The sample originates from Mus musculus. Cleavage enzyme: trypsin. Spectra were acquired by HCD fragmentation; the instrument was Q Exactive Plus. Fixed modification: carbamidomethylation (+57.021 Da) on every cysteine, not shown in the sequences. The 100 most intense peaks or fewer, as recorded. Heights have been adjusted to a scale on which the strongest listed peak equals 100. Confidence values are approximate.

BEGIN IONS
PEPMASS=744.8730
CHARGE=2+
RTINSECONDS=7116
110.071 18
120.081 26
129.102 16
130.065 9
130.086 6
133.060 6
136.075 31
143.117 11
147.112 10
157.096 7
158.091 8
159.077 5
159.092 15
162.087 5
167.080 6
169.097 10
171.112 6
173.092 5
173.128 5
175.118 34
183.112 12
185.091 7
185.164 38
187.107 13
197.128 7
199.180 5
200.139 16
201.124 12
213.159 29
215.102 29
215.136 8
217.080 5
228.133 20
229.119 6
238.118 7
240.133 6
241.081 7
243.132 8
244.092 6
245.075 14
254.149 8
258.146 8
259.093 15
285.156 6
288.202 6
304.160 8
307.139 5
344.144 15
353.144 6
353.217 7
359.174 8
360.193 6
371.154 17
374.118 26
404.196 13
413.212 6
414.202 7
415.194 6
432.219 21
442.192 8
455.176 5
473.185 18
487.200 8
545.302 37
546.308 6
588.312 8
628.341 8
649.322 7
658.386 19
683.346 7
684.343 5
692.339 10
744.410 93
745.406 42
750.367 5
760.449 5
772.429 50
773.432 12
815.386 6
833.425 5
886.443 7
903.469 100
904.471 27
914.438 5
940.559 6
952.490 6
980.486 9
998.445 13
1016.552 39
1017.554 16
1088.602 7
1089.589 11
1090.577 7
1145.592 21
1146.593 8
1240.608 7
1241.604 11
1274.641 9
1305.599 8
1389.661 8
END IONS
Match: VDQ(deam)EIMNIIQER
Certainty: 0.99
Calculated mass: 1487.7290 Da; Precursor mass error: +1.6 ppm; Bond coverage: 11 of 11; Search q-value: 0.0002; Protein: NADH dehydrogenase [ubiquinone] 1 beta subcomplex subunit 10 (Ndufb10, Q9DCS9)
Peak annotations:
903.47,y7
772.43,y6
1016.55,y8
545.30,y4
175.12,y1
215.10,b2
904.47,y7 13C
374.12,int(DQ(deam)E)
432.22,y3
1145.59,y9
658.39,y5
473.19,b4
1017.55,y8 13C
344.14,b3
187.11,a2
773.43,y6 13C
1274.64,y10
304.16,y2
487.20,int(DQ(deam)EI)
1389.66,y11
359.17,int(IMN)
1146.59,y9 13C
158.09,y1-NH3
886.44,y7-NH3
546.31,y4 13C
415.19,y3-NH3
455.18,b4-H2O